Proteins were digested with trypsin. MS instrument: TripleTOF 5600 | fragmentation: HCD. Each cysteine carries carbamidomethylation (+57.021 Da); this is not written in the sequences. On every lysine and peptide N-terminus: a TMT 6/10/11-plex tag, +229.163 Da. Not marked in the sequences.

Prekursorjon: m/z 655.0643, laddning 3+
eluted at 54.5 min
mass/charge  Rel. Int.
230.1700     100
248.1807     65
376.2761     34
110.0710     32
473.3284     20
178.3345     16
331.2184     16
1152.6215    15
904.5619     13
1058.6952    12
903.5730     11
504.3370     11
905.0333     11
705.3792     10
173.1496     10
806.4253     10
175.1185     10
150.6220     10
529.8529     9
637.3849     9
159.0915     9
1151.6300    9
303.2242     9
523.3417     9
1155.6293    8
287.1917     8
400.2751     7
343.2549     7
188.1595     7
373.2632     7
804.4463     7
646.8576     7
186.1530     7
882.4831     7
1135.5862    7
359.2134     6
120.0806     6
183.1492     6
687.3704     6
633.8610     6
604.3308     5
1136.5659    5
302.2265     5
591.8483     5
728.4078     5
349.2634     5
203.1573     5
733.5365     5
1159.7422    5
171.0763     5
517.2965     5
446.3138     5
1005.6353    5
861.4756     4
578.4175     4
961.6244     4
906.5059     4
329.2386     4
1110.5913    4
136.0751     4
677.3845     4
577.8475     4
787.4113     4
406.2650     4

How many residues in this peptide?
The peptide is 11 residues long.

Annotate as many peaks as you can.
159.0915: imm. W
230.1700: whole tag
303.2242: a1
331.2184: b1
376.2761: y1
517.2965: b2
529.8529: y5²⁺
604.3308: b3
677.3845: a4
687.3704: b4-H2O
705.3792: b4
733.5365: y2
804.4463: b5
1058.6952: y5
1159.7422: y6

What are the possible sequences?
TWSTVTPEVKK
P(correct): 99%

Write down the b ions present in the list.
b1, b2, b3, b4 and b5.

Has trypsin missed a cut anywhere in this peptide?
n = 1; after K10.

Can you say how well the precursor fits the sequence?
The theoretical value, m/z 655.0659, yields a relative error of -2.4 ppm.

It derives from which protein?
Titin (TTN, Q8WZ42), residues 19671 to 19681.